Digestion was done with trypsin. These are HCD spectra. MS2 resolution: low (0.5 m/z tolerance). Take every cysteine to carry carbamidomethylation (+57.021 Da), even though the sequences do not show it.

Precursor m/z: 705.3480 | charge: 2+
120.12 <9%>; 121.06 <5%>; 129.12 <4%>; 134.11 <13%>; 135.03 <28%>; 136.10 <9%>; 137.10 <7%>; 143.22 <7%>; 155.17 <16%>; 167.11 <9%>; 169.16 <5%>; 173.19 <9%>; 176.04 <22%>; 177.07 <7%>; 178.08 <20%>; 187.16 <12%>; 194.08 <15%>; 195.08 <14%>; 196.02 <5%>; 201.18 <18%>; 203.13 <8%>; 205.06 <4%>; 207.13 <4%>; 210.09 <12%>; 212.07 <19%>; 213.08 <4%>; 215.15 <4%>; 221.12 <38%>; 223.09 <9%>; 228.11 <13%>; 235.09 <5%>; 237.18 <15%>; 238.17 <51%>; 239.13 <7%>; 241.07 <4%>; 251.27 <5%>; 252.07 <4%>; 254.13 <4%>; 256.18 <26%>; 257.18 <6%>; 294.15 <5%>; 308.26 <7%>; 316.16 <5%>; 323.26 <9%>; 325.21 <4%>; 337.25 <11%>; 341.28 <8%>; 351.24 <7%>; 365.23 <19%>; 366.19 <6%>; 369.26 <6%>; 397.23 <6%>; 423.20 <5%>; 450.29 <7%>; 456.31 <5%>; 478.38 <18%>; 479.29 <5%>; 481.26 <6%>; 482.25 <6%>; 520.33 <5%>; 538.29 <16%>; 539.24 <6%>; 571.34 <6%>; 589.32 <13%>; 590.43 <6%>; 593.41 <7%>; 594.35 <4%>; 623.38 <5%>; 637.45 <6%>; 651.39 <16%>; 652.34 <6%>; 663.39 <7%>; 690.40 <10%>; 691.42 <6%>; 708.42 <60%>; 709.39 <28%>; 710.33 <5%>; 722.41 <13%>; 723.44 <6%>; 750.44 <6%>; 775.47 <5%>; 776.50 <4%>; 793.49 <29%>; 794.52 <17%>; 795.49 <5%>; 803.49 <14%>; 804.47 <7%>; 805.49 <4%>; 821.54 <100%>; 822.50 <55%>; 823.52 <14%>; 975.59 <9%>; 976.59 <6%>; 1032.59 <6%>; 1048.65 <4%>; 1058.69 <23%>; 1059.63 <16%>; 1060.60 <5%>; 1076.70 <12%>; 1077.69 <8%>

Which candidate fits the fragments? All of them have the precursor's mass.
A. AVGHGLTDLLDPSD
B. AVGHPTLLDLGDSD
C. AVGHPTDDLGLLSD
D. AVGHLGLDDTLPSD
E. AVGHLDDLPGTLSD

Best fit: E
Ion matches (b and y): 4 for A, 5 for B, 9 for C, 5 for D and 12 for E.

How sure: 0.99
Ions assigned:
* 134.11 = y1 +D
* 221.12 = y2 +S
* 589.32 = y6
* 228.11 = b3 +AVG
* 365.23 = b4 +H
* 478.38 = b5 +L
* 593.41 = b6 +D
* 708.42 = b7 +D
* 821.54 = b8 +L
* 975.59 = b10 +PG
* 1076.70 = b11 +T
* 203.13 = y2-H2O
* 571.34 = y6-H2O
* 690.40 = b7-H2O
* 803.49 = b8-H2O
* 1058.69 = b11-H2O
* 143.22 = a2
* 337.25 = a4
* 450.29 = a5
* 793.49 = a8
* 1048.65 = a11
* 366.19 = b4 M+1
* 479.29 = b5 M+1
* 590.43 = y6 M+1
* 709.39 = b7 M+1
* 804.47 = b8-H2O M+1
* 822.50 = b8 M+1
* 976.59 = b10 M+1
* 1059.63 = b11-H2O M+1
* 1077.69 = b11 M+1